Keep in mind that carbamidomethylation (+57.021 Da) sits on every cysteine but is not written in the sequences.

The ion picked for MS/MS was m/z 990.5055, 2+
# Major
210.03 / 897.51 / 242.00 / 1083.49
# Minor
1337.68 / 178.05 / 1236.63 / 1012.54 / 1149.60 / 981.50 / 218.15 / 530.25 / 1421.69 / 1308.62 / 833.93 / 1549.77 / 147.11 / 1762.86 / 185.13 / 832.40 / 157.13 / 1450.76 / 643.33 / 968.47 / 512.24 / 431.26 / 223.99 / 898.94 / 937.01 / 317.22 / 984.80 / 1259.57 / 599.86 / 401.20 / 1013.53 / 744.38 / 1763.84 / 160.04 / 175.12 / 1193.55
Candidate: ALESEITSHDPQLQNVAK
P(correct): 99%
Modifications: none
Theoretical neutral mass: 1978.9960 Da
Precursor mass error: +0.2 ppm
Intensity explained: 62%
Bond coverage: 15 of 17
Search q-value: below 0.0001
Protein match: Spectrin beta chain (beta-Spec, Q00963)
Protein positions: 679-696
Measured neutral mass: 1978.996 Da
Order not fixed by the main ion series: A1-L2, P11-Q12
Peak labels:
- y1, 147.11
- a2, 157.13
- b2, 185.13
- y2, 218.15
- y3, 317.22
- b4, 401.20
- y4, 431.26
- b5-18, 512.24
- b5, 530.25
- b6, 643.33
- b7, 744.38
- b15^2, 832.40
- y15^2, 833.93
- y8, 897.51
- b9, 968.47
- precursor-18^2, 981.50
- y9, 1012.54
- b10, 1083.49
- y10, 1149.60
- y11, 1236.63
- b12, 1308.62
- y12, 1337.68
- b13, 1421.69
- y13, 1450.76
- b14, 1549.77
- b16, 1762.86

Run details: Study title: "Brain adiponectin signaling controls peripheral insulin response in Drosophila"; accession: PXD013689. The sample derives from Drosophila melanogaster. Experimental condition: material: whole larvae lysate; extract: anti-Myc immunoprecipitation. Digested with trypsin. The instrument in this experiment was Q Exactive.